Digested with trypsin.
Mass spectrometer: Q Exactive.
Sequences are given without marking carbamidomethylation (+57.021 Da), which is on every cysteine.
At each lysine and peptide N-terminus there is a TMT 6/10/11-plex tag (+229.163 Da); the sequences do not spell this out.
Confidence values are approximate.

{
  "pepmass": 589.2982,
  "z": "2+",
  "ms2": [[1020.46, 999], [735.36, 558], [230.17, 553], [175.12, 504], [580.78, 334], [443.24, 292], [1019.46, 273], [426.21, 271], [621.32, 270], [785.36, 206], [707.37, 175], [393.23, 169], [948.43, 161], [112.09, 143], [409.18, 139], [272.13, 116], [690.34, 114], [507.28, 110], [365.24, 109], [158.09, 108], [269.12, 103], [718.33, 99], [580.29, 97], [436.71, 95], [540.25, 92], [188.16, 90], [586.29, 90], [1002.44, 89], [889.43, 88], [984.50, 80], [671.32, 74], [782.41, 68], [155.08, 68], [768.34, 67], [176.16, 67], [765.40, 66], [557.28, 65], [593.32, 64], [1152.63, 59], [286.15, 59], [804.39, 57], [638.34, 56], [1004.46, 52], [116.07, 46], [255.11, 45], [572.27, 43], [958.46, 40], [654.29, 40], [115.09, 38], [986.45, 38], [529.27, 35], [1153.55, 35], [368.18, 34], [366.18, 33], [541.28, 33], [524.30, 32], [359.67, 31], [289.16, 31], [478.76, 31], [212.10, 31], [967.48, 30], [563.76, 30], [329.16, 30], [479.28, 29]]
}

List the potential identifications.
YNNNPGNR
Estimated confidence: 0.99

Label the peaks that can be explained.
112.09 immonium R-NH3 | 155.08 internal PG | 158.09 y1-NH3 | 175.12 y1 | 212.10 internal NP | 230.17 intact tag | 269.12 internal NPG | 272.13 y2-NH3 | 289.16 y2 | 329.16 y3-NH3 | 365.24 a1 | 393.23 b1 | 426.21 y4-NH3 | 443.24 y4 | 479.28 a2 | 507.28 b2 | 540.25 y5-NH3 | 557.28 y5 | 580.29 prec-H2O 2+ | 580.78 prec-NH3 2+ | 593.32 a3 | 621.32 b3 | 654.29 y6-NH3 | 671.32 y6 | 707.37 a4 | 718.33 b4-NH3 | 735.36 b4 | 768.34 y7-NH3 | 785.36 y7 | 889.43 b6 | 986.45 b7-NH3